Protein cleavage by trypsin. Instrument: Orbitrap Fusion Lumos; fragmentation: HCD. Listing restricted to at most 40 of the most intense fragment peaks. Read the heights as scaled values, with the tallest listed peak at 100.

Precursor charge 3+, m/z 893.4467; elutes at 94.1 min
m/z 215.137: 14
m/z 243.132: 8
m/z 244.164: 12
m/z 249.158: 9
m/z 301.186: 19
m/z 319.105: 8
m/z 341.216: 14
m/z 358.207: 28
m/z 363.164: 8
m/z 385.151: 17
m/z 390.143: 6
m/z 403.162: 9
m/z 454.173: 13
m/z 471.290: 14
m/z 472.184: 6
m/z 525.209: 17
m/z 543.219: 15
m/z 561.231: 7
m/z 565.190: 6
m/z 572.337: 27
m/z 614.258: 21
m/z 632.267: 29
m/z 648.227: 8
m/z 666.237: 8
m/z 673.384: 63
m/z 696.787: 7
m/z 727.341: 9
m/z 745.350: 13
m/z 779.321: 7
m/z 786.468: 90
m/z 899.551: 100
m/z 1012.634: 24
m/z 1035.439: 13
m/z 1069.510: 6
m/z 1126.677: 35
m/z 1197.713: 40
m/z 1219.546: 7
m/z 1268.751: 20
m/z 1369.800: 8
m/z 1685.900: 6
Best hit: ELC[Carbamidomethyl]SAAITM[Oxidation]SDNTAANLLLTTIGGPK
Conf.: 0.99
Modifications: carbamidomethylation on C3 and oxidation on M9; Chemical formula: C112H192N30O41S2; Calculated monoisotopic mass: 2677.3303 Da; Precursor error: -4.5 ppm; Bonds covered: 19 of 25; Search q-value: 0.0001; Precursor neutral mass: 2677.318 Da; Stretches of unproven order: E1-L2, S4-A5, T8-M9, S10-N12, P25-K26
Peaks accounted for:
* 244.164 = y2+
* 301.186 = y3+
* 358.207 = y4+
* 471.290 = y5+
* 572.337 = y6+
* 673.384 = y7+
* 786.468 = y8+
* 899.551 = y9+
* 1012.634 = y10+
* 1126.677 = y11+
* 1197.713 = y12+
* 1268.751 = y13+
* 1369.800 = y14+
* 1685.900 = y17+
* 243.132 = b2+
* 403.162 = b3+
* 561.231 = b5+
* 632.267 = b6+
* 745.350 = b7+
* 385.151 = b3-H2O+
* 472.184 = b4-H2O+
* 543.219 = b5-H2O+
* 614.258 = b6-H2O+
* 727.341 = b7-H2O+
* 215.137 = a2+
* 319.105 = internal C[Carbamidomethyl]SA
* 341.216 = internal NLL
* 390.143 = internal C[Carbamidomethyl]SAA